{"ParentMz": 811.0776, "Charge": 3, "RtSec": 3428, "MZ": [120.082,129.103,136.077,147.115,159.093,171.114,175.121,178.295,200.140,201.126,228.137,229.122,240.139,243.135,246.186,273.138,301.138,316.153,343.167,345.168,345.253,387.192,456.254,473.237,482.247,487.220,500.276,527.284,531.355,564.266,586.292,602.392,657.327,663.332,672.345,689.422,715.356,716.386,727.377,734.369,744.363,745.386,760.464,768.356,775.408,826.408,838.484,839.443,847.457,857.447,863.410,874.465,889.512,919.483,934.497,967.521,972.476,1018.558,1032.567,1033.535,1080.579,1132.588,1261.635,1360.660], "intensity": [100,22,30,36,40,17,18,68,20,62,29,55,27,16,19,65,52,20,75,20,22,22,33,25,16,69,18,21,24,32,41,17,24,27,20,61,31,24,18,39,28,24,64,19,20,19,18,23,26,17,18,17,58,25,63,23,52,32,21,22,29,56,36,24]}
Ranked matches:
1. NWWVASIDVVENEEASASVVVK (confidence 0.99)
Modifications: none
Molecular formula: C109H167N27O36
Theoretical neutral mass: 2430.2067 Da
Matched intensity: 47%
Cleavages seen: 18 of 21
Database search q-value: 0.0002
Species: Mus musculus
Neutral mass: 2430.211 Da
Fragment annotation:
mz,ion
147.115,y1+ +K
246.186,y2+ +V
345.253,y3+ +V
531.355,y5+ +SV
602.392,y6+ +A
689.422,y7+ +S
760.464,y8+ +A
889.512,y9+ +E
1018.558,y10+ +E
1132.588,y11+ +N
1261.635,y12+ +E
301.138,b2+ +NW
487.220,b3+ +W
586.292,b4+ +V
657.327,b5+ +A
744.363,b6+ +S
857.447,b7+ +I
972.476,b8+ +D
129.103,y1-H2O+
672.345,y13-NH3++
839.443,b7-H2O+
273.138,a2+
316.153,SID internal
343.167,VEN internal
387.192,ASID internal
159.093,immonium W

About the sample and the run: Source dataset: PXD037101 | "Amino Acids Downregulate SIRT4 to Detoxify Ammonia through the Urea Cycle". Organism: Mus musculus. Proteins were subjected to digestion with trypsin. Spectra from Orbitrap Fusion Lumos, fragmentation method HCD.